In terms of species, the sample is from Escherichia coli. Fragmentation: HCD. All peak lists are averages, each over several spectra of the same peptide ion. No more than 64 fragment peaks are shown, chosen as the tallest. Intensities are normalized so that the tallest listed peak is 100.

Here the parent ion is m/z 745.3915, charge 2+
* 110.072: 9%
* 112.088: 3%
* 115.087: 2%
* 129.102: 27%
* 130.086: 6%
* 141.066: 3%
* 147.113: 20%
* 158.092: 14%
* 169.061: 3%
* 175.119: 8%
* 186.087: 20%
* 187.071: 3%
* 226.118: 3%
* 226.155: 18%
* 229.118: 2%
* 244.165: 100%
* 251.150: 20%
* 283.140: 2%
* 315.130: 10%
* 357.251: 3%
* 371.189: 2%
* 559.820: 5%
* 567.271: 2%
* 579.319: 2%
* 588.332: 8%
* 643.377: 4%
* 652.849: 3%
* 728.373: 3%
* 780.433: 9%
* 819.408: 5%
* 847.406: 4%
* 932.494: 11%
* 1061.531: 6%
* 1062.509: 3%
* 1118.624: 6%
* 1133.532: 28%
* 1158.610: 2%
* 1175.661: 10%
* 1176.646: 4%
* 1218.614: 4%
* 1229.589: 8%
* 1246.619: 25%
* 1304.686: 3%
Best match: NAEGPQLHTNAIPK
Assignment confidence: 99%
Other contenders: none in contention
Mods: none
Chemical formula: C64H104N20O21
Monoisotopic mass: 1488.7685 Da
Explained peaks:
* 147.113 = y1
* 244.165 = y2
* 357.251 = y3
* 643.377 = y6
* 780.433 = y7
* 1118.624 = y10
* 559.820 = y10^2
* 1175.661 = y11
* 588.332 = y11^2
* 1304.686 = y12
* 652.849 = y12^2
* 186.087 = b2
* 315.130 = b3
* 847.406 = b8
* 1133.532 = b11
* 567.271 = b11^2
* 1246.619 = b12
* 129.102 = y1-H2O
* 130.086 = y1-NH3
* 226.155 = y2-H2O
* 579.319 = y11-H2O^2
* 169.061 = b2-NH3
* 1229.589 = b12-NH3
* 158.092 = a2
* 819.408 = a8
* 1218.614 = a12
* 187.071 = internal EG
* 226.118 = internal PQ
* 251.150 = internal LH
* 283.140 = internal GPQ
* 110.072 = imm H
* 1176.646 = y11+i